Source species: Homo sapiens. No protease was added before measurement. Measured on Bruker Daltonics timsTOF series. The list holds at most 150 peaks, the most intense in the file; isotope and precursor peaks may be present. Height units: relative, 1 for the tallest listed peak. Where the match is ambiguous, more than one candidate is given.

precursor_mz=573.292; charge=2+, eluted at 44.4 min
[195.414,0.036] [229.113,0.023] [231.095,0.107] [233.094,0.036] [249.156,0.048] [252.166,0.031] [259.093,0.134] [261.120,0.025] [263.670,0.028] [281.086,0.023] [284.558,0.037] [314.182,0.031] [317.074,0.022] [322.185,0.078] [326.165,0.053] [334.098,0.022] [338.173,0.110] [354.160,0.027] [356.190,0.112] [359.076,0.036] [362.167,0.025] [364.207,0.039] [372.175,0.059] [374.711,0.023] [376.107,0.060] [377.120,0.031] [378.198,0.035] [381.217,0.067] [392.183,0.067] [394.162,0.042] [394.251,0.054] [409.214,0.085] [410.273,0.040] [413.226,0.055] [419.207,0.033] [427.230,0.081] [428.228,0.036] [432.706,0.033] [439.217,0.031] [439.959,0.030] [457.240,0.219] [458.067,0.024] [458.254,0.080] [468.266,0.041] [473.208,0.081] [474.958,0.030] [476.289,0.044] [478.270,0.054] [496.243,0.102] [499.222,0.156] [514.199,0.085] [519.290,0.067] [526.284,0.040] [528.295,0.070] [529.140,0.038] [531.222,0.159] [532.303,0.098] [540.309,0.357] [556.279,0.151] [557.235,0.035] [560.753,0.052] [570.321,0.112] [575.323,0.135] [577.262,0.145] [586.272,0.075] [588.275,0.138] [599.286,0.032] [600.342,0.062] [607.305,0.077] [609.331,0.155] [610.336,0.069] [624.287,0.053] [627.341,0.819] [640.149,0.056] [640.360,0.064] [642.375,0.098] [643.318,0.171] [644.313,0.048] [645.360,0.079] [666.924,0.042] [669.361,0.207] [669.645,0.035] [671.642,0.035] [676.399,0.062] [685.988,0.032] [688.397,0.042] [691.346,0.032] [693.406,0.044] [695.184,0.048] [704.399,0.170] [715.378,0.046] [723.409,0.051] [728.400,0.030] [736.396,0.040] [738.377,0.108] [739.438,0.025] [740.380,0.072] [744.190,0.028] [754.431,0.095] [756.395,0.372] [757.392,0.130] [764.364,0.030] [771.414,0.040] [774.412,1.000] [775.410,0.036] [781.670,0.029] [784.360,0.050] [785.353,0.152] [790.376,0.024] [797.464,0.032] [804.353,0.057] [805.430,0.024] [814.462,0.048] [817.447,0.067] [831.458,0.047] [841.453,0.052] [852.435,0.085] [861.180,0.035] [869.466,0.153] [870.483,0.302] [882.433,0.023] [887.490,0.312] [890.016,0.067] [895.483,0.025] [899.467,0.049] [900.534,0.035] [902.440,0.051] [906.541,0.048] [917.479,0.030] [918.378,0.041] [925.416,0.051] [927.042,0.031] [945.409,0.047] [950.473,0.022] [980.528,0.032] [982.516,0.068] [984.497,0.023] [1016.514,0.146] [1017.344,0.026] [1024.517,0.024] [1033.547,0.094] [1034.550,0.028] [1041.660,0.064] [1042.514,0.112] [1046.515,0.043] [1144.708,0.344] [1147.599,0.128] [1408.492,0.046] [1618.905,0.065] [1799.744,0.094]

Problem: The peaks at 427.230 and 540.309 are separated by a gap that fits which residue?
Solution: Observed 113.079, residue mass 113.084, matched to leucine or isoleucine (L/I).

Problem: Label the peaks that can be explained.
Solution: 356.19 -> y3 +HSL, 427.23 -> y4 +A, 540.31 -> y5 +L, 627.34 -> y6 +S, 314.18 -> y6++, 774.41 -> y7 +F, 887.49 -> y8 +I, 1016.51 -> y9 +E, 259.09 -> b2 +EE, 372.18 -> b3 +I, 790.38 -> b7, 338.17 -> y3-H2O, 409.21 -> y4-H2O, 609.33 -> y6-H2O, 756.40 -> y7-H2O, 869.47 -> y8-H2O, 354.16 -> b3-H2O, 588.28 -> b5-H2O, 231.10 -> a2, 322.19 -> int(LAH), 428.23 -> y4 M+1, 610.34 -> y6-H2O M+1, 757.39 -> y7-H2O M+1, 775.41 -> y7 M+1

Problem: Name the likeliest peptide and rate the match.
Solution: EEIFSLAHSL
Estimated confidence: 99%

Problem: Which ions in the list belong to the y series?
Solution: y3, y4, y5, y6, y7, y8 and y9.

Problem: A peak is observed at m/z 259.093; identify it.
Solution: The peak at m/z 259.093 is b2: the first 2 residues (EE), charge 1+.